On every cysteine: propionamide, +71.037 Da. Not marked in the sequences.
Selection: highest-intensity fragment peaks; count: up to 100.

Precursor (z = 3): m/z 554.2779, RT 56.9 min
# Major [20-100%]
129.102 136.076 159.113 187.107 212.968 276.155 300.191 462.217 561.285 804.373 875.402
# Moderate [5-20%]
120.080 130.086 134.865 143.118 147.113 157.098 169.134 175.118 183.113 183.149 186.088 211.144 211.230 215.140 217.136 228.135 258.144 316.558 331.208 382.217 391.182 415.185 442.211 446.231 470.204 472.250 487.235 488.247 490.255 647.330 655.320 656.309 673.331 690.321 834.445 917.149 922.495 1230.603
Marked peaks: y1 +K 147.11, y2 +E 276.16, y3 +D 391.18, y4 +A 462.22, y5 +V 561.29, y6 +E 690.32, y7 +N 804.37, y8 +A 875.40, y12 1230.60, b2 +SV 187.11, b3 +L 300.19, b5 +MG 488.25, b7 +AN 673.33, y1-H2O 129.10, y1-NH3 130.09, y2-H2O 258.14, b7-H2O 655.32, b7-NH3 656.31, a2 159.11, int. AN 186.09, int. NI 228.14, int. EVAD 415.19
Rank 1: SVLMGANIANEVADEK
ID confidence: almost certain, 99%
Mods: none
Theoretical neutral mass: 1659.8138 Da
Mass error: -1.2 ppm
Intensity explained: 63%
Bond coverage: 13 of 15
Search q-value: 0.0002
Taxon: Bos taurus
Order not shown by the fragments: S1-V2, A6-N7

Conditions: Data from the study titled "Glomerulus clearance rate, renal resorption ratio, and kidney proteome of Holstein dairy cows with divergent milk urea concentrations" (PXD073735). In terms of species, the sample is from Bos taurus. Digest: trypsin. MS instrument: Q Exactive HF.